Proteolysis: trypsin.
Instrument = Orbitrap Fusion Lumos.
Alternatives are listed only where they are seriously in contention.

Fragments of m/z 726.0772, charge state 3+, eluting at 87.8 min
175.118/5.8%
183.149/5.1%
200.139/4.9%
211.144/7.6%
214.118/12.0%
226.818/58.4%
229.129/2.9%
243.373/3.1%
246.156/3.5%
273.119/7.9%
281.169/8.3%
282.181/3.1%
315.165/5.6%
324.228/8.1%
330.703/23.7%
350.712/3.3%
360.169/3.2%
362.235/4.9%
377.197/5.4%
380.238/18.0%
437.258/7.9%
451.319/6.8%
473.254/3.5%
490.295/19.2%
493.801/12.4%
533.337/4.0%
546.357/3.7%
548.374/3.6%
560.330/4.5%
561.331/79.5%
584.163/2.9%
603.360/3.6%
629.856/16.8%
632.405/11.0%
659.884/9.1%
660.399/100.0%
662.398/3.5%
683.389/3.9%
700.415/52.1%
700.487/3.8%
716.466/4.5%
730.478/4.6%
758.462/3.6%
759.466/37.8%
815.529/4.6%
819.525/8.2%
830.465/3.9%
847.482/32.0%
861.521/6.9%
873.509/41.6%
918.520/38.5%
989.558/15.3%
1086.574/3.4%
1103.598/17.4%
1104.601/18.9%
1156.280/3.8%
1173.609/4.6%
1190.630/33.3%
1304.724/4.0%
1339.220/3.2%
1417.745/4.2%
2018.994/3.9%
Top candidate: [TMTpro]-GQAVVNISNAAFPILMAR
Reliability: very high, 99%
Elemental formula: C91[13C]7H163N25[15N]2O26S
Share of listed intensity explained: 71%
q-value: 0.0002
Observed mass: 2175.210 Da
Matched peaks:
y1: 175.118
y2: 246.156
y3: 377.197
y5: 603.360
y6: 700.415
y6²⁺: 350.712
y7: 847.482
y8: 918.520
y9: 989.558
y10: 1103.598
y11: 1190.630
b1: 362.235
b2: 490.295
b3: 561.331
b4: 660.399
b5: 759.466
b6: 873.509
y2-NH3: 229.129
y3-NH3: 360.169
y4-NH3: 473.254
y6-NH3: 683.389
y7-NH3: 830.465
y10-NH3: 1086.574
y11-NH3: 1173.609
a3: 533.337
a4: 632.405
int(PI-CO): 183.149
int(PI): 211.144
int(VN): 214.118
int(SNA): 273.119
int(NIS): 315.165
int(PIL): 324.228
y10 13C: 1104.601